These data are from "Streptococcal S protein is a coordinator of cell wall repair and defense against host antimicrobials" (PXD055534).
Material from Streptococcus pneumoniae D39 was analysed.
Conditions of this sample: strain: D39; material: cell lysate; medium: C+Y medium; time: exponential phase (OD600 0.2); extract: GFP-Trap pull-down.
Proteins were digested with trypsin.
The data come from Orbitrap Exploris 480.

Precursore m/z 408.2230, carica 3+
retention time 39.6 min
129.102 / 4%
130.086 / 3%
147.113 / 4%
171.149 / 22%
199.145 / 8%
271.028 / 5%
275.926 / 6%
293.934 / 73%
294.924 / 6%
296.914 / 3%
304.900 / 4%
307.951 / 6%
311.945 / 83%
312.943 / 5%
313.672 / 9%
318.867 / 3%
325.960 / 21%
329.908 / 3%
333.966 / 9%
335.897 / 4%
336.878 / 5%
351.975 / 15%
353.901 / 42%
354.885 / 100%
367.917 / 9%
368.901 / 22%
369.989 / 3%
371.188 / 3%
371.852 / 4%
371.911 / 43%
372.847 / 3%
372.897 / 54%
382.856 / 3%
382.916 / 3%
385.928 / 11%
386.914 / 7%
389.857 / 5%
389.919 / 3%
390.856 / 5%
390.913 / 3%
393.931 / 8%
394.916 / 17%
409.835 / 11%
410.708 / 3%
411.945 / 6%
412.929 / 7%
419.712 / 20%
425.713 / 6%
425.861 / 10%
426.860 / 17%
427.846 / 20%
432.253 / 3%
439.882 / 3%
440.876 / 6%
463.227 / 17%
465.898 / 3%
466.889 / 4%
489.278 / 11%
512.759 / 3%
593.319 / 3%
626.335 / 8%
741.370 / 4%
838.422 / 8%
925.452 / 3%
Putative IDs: {"VVVSPDHGGVTR": "90%"}
Calculated monoisotopic mass: 1221.6466 Da
Share of listed intensity explained: 15%
Bond coverage: 7 of 11
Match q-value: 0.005
Protein match: Ribose-phosphate pyrophosphokinase 1 (prs1, P65239)
Position in protein: 168-179
Precursor neutral mass: 1221.647 Da
Residues whose order the peaks leave open: G9-R12
Matched peaks: a2 171.149 | b2 199.145 | y6²⁺ 313.672 | y7²⁺ 371.188 | y8-H2O²⁺ 410.708 | y8²⁺ 419.712 | y4 432.253 | y9²⁺ 463.227 | y5 489.278 | y10²⁺ 512.759 | y6 626.335 | y7 741.370 | y8 838.422 | y9 925.452